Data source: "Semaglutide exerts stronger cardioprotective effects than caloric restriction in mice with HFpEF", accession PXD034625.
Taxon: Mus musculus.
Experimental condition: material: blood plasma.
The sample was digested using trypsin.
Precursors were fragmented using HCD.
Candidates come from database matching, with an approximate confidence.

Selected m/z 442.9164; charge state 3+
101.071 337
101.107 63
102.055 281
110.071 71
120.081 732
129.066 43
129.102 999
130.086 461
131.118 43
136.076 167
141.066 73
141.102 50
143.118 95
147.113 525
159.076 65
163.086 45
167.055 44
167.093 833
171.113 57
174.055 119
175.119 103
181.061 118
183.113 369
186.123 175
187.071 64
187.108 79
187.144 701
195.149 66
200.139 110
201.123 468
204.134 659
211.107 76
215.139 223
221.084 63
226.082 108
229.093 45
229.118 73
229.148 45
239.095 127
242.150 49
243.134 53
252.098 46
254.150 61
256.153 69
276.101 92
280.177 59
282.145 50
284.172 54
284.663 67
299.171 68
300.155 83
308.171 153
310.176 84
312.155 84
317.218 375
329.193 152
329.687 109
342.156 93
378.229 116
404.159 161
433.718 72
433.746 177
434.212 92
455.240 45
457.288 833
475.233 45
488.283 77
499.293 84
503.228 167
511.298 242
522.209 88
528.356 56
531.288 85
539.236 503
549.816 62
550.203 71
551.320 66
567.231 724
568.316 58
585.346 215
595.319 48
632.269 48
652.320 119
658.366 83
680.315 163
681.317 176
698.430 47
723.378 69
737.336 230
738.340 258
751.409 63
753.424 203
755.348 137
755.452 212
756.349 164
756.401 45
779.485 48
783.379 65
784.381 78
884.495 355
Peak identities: y1 147.11 | y4 457.29 | y4 2+ 229.15 | y5 585.35 | y6 698.43 | y7 755.45 | y7 2+ 378.23 | y8 884.50 | y9 2+ 499.29 | y10 2+ 549.82 | b2 229.12 | y1-H2O 129.10 | y1-NH3 130.09 | y5-NH3 568.32 | y5-NH3 2+ 284.66 | y8-H2O 2+ 433.75 | b2-H2O 211.11 | b3-H2O 312.16 | a1 102.06 | a2 201.12 | int IEG-H2O 282.15 | int GLQ 299.17 | int IEG 300.16 | Imm-Q 101.07 | Imm-K 101.11
Candidate sequences:
1. EVTIEGLQPGRK [secure]
Modifications: none
Formula: C57H99N17O19
Precursor mass error: -2.2 ppm
Intensity explained: 34%
Bond coverage: 8 of 11
Observed mass: 1325.727 Da
Residues whose order the peaks leave open: E1-V2, P9-R11